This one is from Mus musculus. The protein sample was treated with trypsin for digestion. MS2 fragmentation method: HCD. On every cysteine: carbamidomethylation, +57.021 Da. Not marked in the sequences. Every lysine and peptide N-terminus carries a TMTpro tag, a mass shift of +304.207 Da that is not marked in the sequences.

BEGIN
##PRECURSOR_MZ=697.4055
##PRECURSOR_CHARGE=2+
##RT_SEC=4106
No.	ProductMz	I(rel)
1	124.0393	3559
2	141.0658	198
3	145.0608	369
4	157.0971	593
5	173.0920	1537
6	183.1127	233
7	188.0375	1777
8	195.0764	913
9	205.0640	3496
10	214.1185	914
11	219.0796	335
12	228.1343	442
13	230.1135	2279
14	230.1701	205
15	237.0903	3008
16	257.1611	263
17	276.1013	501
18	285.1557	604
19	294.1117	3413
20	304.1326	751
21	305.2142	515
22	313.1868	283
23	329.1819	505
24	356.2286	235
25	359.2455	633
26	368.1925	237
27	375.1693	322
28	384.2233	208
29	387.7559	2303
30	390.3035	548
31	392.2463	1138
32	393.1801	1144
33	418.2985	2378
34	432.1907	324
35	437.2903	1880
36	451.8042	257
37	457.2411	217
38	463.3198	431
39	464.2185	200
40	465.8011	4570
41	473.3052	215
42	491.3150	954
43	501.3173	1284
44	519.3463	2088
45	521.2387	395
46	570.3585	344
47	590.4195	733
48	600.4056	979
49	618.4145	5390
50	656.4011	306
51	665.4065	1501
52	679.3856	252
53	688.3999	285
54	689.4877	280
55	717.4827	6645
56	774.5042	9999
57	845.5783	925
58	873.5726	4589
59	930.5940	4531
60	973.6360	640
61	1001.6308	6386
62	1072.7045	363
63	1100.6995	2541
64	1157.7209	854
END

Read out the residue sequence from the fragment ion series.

Converting the precursor at m/z 697.4055 (2+) to neutral mass gives 1392.796 Da.

The y series is read from the C-terminus and starts from water plus a proton (19.018):
y2 237.0903: +218.0725 = possibly A + M(+15.99), or M + S
y3 294.1117: +57.0214 = G
y4 393.1801: +99.0684 = V
y5 464.2185: +71.0384 = A
y6 521.2387: +57.0202 = G
Spacing between the final y ion and MH+: 872.57 = a gap, not read here

b ions: N-terminus first, starting mass one proton (1.007):
b1 418.2985: +417.2912 = L/I with the terminal +304.21
b2 519.3463: +101.0478 = T
b3 618.4145: +99.0682 = V
b4 717.4827: +99.0682 = V
b5 774.5042: +57.0215 = G
b6 873.5726: +99.0684 = V
b7 930.5940: +57.0214 = G
b8 1001.6308: +71.0368 = A
b9 1100.6995: +99.0687 = V
b10 1157.7209: +57.0214 = G
Subtracting water and the last b ion from MH+: 218.07 = possibly A + M(+15.99), or M + S

Combined: LTVVGVGAVG[218.0725 Da]. These steps give only the mass of each gap. Any L could be I.

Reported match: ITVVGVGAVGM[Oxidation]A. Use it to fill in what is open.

Gap 218.0725 -> M[Oxidation]A (218.073)
Peptide mass: 1392.797 Da (calculated).

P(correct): 99%
Assigned peaks:
774.5042 → b(5)
717.4827 → b(4)
1001.6308 → b(8)
618.4145 → b(3)
873.5726 → b(6)
930.5940 → b(7)
205.0640 → int. GM[Oxidation]
294.1117 → y(3)
237.0903 → y(2)
1100.6995 → b(9)
418.2985 → b(1)
230.1135 → y(3)-CH4SO
519.3463 → b(2)
173.0920 → y(2)-CH4SO
665.4065 → parent-CH4SO^2
393.1801 → y(4)
600.4056 → b(3)-H2O
845.5783 → a(6)
214.1185 → int. GVG
1157.7209 → b(10)
304.1326 → int. VGM[Oxidation]
590.4195 → a(3)
973.6360 → a(8)
285.1557 → int. GVGA
157.0971 → int. VG
390.3035 → a(1)
305.2142 → cleaved tag
329.1819 → y(4)-CH4SO
276.1013 → y(3)-H2O
228.1343 → int. VGA
521.2387 → y(6)
1072.7045 → a(9)
219.0796 → y(2)-H2O
375.1693 → y(4)-H2O
688.3999 → parent-H2O^2
313.1868 → int. VGVG
689.4877 → a(4)
457.2411 → y(6)-CH4SO
464.2185 → y(5)